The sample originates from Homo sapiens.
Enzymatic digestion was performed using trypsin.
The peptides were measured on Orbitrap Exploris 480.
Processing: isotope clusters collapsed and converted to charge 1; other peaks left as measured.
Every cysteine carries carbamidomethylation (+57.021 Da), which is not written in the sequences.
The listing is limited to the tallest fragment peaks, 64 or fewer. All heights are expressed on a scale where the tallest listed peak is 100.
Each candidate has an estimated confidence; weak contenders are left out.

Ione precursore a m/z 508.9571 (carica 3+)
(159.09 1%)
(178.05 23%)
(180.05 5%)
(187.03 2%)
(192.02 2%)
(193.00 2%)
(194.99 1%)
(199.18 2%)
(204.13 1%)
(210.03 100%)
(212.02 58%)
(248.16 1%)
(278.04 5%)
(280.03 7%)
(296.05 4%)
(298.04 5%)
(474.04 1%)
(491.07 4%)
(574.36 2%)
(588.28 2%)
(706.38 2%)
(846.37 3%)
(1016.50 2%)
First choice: LLMHGK[Carbamyl]EVGSIIGK (confidence 0.20); else [Carbamyl]-LLMHGKEVGSIIGK (confidence 0.20)
Measured neutral mass: 1523.849 Da
Peak identities for the first candidate: 204.13 -> y2 | 574.36 -> y6 | 706.38 -> y13²⁺ | 199.18 -> a2